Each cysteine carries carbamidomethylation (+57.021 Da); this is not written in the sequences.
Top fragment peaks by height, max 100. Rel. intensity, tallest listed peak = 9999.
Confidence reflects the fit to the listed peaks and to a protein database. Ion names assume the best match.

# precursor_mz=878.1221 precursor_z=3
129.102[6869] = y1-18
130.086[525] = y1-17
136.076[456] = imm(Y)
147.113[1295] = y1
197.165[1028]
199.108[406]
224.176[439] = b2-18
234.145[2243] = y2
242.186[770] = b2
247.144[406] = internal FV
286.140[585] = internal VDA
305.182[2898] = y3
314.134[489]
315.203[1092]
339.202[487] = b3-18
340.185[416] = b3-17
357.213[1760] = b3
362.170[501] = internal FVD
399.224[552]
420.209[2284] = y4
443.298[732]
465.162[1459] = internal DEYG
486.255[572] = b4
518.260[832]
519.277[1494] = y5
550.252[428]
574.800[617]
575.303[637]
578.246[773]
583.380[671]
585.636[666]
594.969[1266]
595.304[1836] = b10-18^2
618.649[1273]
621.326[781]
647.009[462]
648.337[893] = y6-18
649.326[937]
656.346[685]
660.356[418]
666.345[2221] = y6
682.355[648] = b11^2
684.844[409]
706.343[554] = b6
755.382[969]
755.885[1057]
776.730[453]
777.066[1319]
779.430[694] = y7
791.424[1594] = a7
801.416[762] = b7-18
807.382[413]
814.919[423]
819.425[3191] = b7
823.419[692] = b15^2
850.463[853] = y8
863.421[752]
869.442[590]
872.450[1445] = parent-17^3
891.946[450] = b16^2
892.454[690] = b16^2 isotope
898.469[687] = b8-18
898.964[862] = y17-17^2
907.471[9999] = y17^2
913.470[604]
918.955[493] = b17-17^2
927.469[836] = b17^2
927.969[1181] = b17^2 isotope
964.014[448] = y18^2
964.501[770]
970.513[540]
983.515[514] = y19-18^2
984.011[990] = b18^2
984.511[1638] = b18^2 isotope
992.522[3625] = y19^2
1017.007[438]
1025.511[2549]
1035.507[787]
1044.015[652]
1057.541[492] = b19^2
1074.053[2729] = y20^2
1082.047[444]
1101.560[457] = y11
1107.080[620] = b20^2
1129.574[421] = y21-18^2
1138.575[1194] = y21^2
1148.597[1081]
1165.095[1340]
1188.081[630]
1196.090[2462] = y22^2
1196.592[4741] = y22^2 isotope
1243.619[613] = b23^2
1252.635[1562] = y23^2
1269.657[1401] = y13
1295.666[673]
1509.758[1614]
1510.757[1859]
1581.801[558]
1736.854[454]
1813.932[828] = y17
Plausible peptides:
- KLDEYGIPYQRPAGGHAIFVDASK (prob. 99%)
Matched intensity: 69%; Order not shown by the fragments: P8-R11, P12-A13

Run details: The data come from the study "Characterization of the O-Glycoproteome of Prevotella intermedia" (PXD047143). The sample material stems from Prevotella intermedia ATCC 25611 = DSM 20706. Sample conditions: strain: ATCC 25611. The protein sample was treated with trypsin for digestion. The instrument was Orbitrap Fusion Lumos.